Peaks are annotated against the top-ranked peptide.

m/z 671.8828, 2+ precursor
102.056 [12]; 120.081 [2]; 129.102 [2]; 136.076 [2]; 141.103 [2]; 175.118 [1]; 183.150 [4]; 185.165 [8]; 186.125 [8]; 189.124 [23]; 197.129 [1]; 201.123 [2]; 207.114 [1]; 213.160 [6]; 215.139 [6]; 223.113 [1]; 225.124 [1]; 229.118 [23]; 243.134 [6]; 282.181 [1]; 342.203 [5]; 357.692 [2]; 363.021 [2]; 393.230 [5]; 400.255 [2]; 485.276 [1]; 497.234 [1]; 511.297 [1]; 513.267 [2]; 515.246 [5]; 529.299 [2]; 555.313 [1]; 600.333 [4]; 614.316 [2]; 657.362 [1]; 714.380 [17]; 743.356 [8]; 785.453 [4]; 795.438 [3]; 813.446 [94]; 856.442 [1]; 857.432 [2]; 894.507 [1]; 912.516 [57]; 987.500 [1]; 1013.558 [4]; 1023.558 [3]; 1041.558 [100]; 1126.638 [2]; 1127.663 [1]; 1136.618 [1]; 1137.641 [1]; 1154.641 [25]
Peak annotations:
189.124: y2 +VA
186.125: b1 +[Carbamidomethyl]-K
400.255: b3 +IT
529.299: b4 +E
600.333: b5 +A
657.362: b6 +G
714.380: b7 +G
357.692: b7^2
813.446: b8 +V
912.516: b9 +V
1041.558: b10 +E
1154.641: b11 +L
282.181: b2-NH3
795.438: b8-H2O
894.507: b9-H2O
1023.558: b10-H2O
785.453: a8
1013.558: a10
185.165: internal-LV-CO
197.129: internal-IT-H2O
201.123: internal-VE-CO
213.160: internal-LV
215.139: internal-IT
225.124: internal-EL-H2O
229.118: internal-VE
243.134: internal-EL
342.203: internal-VEL
102.056: Imm-E
Peptide candidates:
1. [Carbamidomethyl]-KITEAGGVVELVA	0.85
2. K[Carbamidomethyl]ITEAGGVVELVA	0.05
PTMs: carbamidomethylation on the N-terminus
Chemical formula: C59H103N15O20
Precursor error: +0.5 ppm
Share of listed intensity explained: 89%
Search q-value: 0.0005
Source protein: Large ribosomal subunit protein uL15 (BJF96_g8253, A0A2J8FAG5)
Protein positions: 137-149
Measured neutral mass: 1341.751 Da
Order not shown by the fragments: I2-T3, V12-A13

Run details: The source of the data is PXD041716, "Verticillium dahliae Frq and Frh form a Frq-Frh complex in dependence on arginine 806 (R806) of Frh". Organism(s): Verticillium dahliae JR2. Protein digestion was performed with trypsin. Spectra from Q Exactive HF. Fragment m/z values are singly charged equivalents where a charge could be assigned, and as recorded otherwise.